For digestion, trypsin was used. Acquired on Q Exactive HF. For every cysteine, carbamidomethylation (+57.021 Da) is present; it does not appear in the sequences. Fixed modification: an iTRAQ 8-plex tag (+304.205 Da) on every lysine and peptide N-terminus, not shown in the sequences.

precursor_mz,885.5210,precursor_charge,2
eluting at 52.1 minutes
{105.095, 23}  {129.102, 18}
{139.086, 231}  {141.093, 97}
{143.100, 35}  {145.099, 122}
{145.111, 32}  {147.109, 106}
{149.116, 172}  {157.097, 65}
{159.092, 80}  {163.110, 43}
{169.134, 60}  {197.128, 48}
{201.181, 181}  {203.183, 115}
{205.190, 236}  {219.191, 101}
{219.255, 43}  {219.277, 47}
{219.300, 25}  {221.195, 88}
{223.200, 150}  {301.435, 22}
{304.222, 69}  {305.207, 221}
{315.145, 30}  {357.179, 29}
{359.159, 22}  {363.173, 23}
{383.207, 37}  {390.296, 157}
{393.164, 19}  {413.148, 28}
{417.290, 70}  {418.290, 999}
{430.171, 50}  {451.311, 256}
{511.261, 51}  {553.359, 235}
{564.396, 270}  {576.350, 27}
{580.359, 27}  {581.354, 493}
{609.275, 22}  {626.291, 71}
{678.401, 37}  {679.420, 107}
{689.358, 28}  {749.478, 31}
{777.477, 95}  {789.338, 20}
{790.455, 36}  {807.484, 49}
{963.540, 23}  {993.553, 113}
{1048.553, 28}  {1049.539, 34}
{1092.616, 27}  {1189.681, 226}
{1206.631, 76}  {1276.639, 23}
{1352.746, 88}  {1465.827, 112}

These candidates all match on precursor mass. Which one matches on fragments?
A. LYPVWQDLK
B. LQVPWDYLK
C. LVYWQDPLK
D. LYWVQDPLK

(A)

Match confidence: very strong
Interpreted peaks: 159.092 -> imm W, 305.207 -> tag ion, 390.296 -> a1, 418.290 -> b1, 451.311 -> y1, 511.261 -> internal-PVWQ, 553.359 -> a2, 564.396 -> y2, 581.354 -> b2, 678.401 -> b3, 679.420 -> y3, 749.478 -> a4, 777.477 -> b4, 790.455 -> y4-NH3, 807.484 -> y4, 963.540 -> b5, 993.553 -> y5, 1092.616 -> y6, 1189.681 -> y7, 1206.631 -> b7, 1352.746 -> y8